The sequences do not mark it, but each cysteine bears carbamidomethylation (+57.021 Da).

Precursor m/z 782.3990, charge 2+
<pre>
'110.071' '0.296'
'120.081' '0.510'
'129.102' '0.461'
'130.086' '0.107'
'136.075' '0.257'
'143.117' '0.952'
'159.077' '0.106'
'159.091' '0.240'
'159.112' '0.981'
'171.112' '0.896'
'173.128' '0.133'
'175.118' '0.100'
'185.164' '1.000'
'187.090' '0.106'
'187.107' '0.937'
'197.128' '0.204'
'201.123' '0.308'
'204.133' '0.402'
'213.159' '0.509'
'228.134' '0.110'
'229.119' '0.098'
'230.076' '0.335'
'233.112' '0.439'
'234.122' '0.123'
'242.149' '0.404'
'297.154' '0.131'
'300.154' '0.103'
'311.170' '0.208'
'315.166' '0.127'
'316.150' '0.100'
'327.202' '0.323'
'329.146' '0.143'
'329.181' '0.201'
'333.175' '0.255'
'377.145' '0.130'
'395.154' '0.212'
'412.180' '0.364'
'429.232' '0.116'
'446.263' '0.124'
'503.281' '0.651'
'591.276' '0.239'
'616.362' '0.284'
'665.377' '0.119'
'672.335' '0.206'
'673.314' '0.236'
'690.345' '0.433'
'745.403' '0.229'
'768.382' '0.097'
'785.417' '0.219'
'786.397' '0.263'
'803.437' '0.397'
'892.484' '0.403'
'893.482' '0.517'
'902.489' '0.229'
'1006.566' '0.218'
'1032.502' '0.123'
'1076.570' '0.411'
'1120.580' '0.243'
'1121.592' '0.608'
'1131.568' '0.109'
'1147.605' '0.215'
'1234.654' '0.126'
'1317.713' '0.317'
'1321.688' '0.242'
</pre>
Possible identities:
1. VLNFDTLVDNISVD	high, 99%
Modifications: none; Calculated mass: 1562.7828 Da; Precursor error: +0.4 ppm; Matched intensity: 28%; Bond coverage: 7 of 13; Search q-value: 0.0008; Stretches of unproven order: V1-L2, F4-T6, D9-N10, I11-S12, V13-D14
Annotation:
y2 233.11
b2 213.16
b3 327.20
b6 690.35
b7 803.44
b8 902.49
b10 1131.57
b6-H2O 672.34
b6-NH3 673.31
b7-H2O 785.42
b7-NH3 786.40
a2 185.16
internal-NIS-H2O 297.15
internal-NIS 315.17
internal-VDN 329.15
internal-NFD 377.15
internal-DTLV 429.23
imm F 120.08

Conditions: Cleaved with trypsin. Instrument | Q Exactive Plus.